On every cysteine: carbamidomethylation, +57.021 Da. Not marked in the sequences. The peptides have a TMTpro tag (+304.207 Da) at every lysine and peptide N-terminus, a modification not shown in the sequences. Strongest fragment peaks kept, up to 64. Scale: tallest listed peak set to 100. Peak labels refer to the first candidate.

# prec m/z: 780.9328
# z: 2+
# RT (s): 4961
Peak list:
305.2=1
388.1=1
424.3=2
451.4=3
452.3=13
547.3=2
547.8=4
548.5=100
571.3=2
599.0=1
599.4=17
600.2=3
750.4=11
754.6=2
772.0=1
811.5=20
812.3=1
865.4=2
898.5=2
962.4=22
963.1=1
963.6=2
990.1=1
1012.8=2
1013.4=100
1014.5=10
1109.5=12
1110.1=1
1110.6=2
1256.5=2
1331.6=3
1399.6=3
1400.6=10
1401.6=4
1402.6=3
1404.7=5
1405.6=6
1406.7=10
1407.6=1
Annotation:
- 424.3: a1
- 451.4: y1
- 452.3: b1
- 548.5: y2
- 599.4: b2
- 750.4: y4
- 811.5: b4
- 812.3: b4+i
- 898.5: b5
- 962.4: y6
- 1013.4: b6
- 1014.5: b6+i
- 1109.5: y7
Match: FFPDSDPK
Match probability: 99%
Chemical formula: C61[13C]14H111N11[15N]4O20 | Mass error: +1.9 ppm | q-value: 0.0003 | Species: Mus musculus

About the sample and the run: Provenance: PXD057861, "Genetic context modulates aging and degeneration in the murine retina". This one is from Mus musculus. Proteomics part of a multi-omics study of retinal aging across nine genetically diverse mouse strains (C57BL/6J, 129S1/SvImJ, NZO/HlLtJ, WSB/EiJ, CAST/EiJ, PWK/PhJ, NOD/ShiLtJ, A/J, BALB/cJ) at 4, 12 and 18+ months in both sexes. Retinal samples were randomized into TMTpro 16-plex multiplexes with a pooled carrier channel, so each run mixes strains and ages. Sample details: material: retina; mixed conditions: nine mouse strains at 4, 12 and 18 months, both sexes, plus pooled carrier channel. Digestion enzyme: trypsin. Instrument: Orbitrap Eclipse; fragmentation: CID. Low-resolution MS/MS; allow 0.5 m/z on fragment masses.